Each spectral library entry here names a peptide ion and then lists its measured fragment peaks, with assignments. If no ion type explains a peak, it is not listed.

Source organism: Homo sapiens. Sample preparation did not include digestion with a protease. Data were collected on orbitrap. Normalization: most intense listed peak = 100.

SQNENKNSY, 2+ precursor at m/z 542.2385
84.04 : 8 E-H2O immonium
84.08 : 10 K-NH3 immonium
87.06 : 12 N immonium
136.08 : 42 Y immonium
182.08 : 54 y1
188.10 : 8 a2
198.09 : 9 b2-H2O
199.07 : 23 b2-NH3
202.08 : 7 internal NS
216.10 : 100 b2
226.08 : 7 internal NE-H2O
243.15 : 13 internal NK
244.09 : 17 internal NE
269.11 : 25 y2
330.14 : 9 b3
358.13 : 6 internal NEN
365.15 : 6 y3-H2O
459.18 : 7 b4
486.23 : 5 internal NENK
494.22 : 3 y4-NH3
511.25 : 15 y4
608.27 : 13 y5-NH3
625.29 : 24 y5
684.29 : 4 b6-NH3
737.31 : 7 y6-NH3
754.33 : 5 y6
797.35 : 4 b7-H2O
798.33 : 13 b7-NH3
815.36 : 12 b7
851.35 : 35 y7-NH3
868.38 : 33 y7
902.39 : 5 b8
979.42 : 3 y8-NH3
Confidence in the match: 0.99

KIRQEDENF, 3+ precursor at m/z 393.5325
84.04 : 23 E-H2O immonium
84.08 : 91 K-NH3 immonium
86.10 : 37 L/I immonium
87.06 : 12 N immonium
88.04 : 4 D immonium
102.06 : 13 E immonium
112.09 : 4 R-NH3 immonium
120.08 : 100 F immonium
166.09 : 21 y1
319.69 : 4 b5-NH3++
328.20 : 7 b5++
376.71 : 8 b6-H2O++
377.20 : 19 b6-NH3++
450.24 : 10 b7++
498.74 : 6 b8-NH3++
529.24 : 5 internal RQED
655.39 : 4 b5
770.42 : 53 b6
871.46 : 13 a7
881.45 : 11 b7-H2O
899.46 : 5 b7
1013.51 : 10 b8
1178.58 : 21 parent
Confidence in the match: 0.98

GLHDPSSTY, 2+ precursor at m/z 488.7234
70.07 : 37 P immonium
74.06 : 34 T immonium
86.10 : 18 L/I immonium
110.07 : 18 H immonium
136.08 : 76 Y immonium
143.12 : 6 a2
182.08 : 100 y1
265.12 : 5 y2-H2O
283.13 : 26 y2
290.16 : 10 b3-H2O
308.17 : 19 b3
366.18 : 6 internal LHD
405.19 : 4 b4-H2O
423.20 : 69 b4
437.17 : 5 internal HDPS
607.28 : 16 b6
676.30 : 20 b7-H2O
694.31 : 13 b7
795.37 : 12 b8
Confidence in the match: 0.99